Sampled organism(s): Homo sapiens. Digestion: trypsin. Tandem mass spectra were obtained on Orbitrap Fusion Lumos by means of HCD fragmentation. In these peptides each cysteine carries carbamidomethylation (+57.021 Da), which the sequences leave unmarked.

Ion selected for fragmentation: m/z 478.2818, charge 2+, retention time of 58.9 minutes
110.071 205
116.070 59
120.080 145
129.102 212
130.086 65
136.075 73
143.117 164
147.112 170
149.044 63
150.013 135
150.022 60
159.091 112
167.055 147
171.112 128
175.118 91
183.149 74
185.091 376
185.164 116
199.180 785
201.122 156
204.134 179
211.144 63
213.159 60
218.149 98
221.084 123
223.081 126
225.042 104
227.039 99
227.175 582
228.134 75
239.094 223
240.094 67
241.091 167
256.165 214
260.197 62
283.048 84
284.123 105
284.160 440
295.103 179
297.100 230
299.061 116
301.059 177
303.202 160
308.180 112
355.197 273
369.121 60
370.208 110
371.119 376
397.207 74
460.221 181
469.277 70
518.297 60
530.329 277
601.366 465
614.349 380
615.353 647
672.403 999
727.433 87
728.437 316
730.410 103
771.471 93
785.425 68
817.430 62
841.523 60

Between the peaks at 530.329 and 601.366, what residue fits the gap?
They sit 71.037 apart, and that matches alanine (A) (residue mass 71.037).

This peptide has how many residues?
It has 11 residues.

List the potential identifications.
[Acetyl]-AAVAAGGLVGK
Confidence: 99%
Lower-ranked matches: n/a

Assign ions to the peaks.
147.112 is y1, 204.134 is y2, 303.202 is y3, 530.329 is y6, 601.366 is y7, 672.403 is y8, 771.471 is y9, 185.091 is b2, 284.160 is b3, 355.197 is b4, 129.102 is y1-H2O, 130.086 is y1-NH3, 256.165 is a3, 469.277 is parent-H2O(2+), 228.134 is int. GGL

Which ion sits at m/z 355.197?
m/z 355.197 is due to b4, that is, the first 4 residues (AAVA), charge 1+.